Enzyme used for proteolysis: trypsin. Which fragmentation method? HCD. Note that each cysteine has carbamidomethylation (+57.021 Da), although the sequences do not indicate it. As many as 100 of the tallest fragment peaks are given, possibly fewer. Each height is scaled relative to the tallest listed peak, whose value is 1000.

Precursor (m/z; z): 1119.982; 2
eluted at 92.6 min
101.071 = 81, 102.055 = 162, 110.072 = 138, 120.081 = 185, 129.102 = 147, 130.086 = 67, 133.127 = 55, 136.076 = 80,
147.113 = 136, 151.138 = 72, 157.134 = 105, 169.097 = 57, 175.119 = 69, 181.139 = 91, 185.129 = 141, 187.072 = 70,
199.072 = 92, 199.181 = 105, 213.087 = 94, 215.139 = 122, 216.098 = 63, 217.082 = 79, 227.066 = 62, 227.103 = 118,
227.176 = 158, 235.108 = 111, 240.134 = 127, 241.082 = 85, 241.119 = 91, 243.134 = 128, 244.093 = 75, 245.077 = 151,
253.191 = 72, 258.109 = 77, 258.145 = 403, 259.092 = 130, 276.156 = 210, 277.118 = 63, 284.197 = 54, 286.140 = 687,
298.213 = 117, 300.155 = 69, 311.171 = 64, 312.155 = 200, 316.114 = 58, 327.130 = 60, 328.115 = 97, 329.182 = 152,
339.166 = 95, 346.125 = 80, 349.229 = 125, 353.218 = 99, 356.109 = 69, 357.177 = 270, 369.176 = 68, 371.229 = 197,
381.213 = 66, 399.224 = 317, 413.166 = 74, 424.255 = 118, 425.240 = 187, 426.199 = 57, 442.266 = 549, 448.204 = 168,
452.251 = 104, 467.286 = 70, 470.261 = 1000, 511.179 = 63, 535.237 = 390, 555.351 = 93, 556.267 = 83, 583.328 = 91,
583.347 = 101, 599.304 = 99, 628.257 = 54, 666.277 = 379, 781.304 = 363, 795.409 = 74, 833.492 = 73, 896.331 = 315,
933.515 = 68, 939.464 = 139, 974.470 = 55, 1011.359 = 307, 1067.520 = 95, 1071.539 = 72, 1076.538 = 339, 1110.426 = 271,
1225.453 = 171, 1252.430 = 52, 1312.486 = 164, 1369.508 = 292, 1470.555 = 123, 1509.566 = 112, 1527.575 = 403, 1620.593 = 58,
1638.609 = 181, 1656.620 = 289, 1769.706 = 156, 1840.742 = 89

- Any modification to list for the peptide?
  The answer is yes: deamidation on N1.

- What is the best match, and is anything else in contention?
  N(deam)GILAIEGTGSDVDDDMSGDEK
How sure: confident

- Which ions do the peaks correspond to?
  - immonium E, 102.055
- y1-H2O, 129.102
- y1-NH3, 130.086
- y1, 147.113
- internal LA-CO, 157.134
- internal LA, 185.129
- internal EG, 187.072
- internal IL-CO, 199.181
- internal IE-CO, 215.139
- internal GTG, 216.098
- internal DE-CO, 217.082
- internal DE-H2O, 227.066
- internal IL, 227.176
- internal IE, 243.134
- internal DE, 245.077
- a3, 258.145
- y2, 276.156
- internal GIL, 284.197
- b3, 286.140
- internal ILA, 298.213
- internal IEG, 300.155
- a4, 371.229
- b4-H2O, 381.213
- b4, 399.224
- a5, 442.266
- y4, 448.204
- b5-H2O, 452.251
- b5, 470.261
- y5, 535.237
- a6, 555.351
- b6, 583.347
- y6, 666.277
- y7, 781.304
- y8, 896.331
- y9, 1011.359
- y10, 1110.426
- y11, 1225.453
- y12, 1312.486
- y13, 1369.508
- y14, 1470.555
- y15-H2O, 1509.566
- y15, 1527.575
- y16-H2O, 1638.609
- y16, 1656.620
- y17, 1769.706
- y18, 1840.742

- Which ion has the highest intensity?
  It is b5 at m/z 470.261: the first 5 residues (NGILA), charge 1+.

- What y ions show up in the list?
  y1, y2, y4, y5, y6, y7, y8, y9, y10, y11, y12, y13, y14, y15, y16, y17 and y18.

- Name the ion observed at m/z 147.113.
  m/z 147.113: y1, the last residue (K), charge 1+.

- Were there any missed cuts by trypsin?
  There are none.